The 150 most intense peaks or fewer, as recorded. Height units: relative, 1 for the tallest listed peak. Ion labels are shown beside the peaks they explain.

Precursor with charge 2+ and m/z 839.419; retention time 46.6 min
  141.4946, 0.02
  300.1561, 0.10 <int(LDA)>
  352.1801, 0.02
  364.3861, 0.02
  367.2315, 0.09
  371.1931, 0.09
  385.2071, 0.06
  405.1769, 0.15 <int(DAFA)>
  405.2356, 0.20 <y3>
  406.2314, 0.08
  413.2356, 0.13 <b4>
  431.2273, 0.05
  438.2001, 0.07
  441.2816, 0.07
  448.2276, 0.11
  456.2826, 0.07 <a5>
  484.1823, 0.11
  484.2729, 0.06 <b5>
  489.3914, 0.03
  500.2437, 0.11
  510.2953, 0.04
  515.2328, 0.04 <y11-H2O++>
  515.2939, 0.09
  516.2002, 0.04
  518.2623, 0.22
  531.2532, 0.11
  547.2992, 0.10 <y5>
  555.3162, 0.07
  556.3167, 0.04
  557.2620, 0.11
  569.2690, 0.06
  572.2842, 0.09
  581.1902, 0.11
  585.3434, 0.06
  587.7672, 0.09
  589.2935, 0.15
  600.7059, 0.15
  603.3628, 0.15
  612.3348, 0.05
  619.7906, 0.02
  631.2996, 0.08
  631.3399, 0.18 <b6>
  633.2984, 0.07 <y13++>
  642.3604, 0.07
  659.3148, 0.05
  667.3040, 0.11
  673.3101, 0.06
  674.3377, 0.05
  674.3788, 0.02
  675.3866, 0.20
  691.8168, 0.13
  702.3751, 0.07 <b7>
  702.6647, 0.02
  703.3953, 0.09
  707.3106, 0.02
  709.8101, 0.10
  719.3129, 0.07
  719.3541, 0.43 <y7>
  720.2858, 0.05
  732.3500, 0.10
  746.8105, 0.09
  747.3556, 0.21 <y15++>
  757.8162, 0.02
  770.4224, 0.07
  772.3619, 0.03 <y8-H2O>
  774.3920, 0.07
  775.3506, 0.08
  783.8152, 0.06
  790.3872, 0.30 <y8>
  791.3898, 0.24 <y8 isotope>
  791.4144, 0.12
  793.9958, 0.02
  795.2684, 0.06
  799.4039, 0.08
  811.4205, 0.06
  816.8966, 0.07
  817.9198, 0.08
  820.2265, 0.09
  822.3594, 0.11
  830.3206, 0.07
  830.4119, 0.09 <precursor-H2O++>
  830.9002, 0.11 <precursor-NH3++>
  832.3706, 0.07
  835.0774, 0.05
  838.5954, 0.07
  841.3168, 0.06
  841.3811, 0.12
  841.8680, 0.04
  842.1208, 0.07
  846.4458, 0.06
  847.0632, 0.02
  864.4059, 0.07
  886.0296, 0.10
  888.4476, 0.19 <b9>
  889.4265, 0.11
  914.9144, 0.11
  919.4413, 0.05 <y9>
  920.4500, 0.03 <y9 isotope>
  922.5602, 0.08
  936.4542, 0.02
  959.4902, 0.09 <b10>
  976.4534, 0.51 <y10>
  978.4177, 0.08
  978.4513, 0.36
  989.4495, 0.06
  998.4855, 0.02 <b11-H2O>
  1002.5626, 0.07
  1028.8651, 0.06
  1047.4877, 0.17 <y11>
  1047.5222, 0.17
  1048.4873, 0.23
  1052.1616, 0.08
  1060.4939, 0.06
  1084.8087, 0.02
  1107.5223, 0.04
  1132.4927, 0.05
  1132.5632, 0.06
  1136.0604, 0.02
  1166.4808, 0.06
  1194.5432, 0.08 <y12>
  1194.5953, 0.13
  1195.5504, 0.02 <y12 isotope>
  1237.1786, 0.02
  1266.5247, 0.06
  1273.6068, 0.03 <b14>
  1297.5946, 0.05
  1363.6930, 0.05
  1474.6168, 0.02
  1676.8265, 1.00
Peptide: ALLDAFAGEAGDAAVMR, 99%
PTMs: none
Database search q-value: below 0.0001
Source protein: TetR-family transcriptional regulator (CCNA_00959, A0A0H3C519)
Location: 112-128
Taxon: Caulobacter vibrioides

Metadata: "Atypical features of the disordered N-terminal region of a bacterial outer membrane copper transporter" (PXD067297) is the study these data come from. Species: Caulobacter vibrioides NA1000. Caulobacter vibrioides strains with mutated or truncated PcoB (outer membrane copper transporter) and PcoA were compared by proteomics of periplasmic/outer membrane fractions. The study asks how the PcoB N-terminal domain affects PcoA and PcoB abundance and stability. The sample: strain: NA1000; medium: PYE. Peptides were generated by digestion with trypsin. Note that the instrument was timsTOF Pro.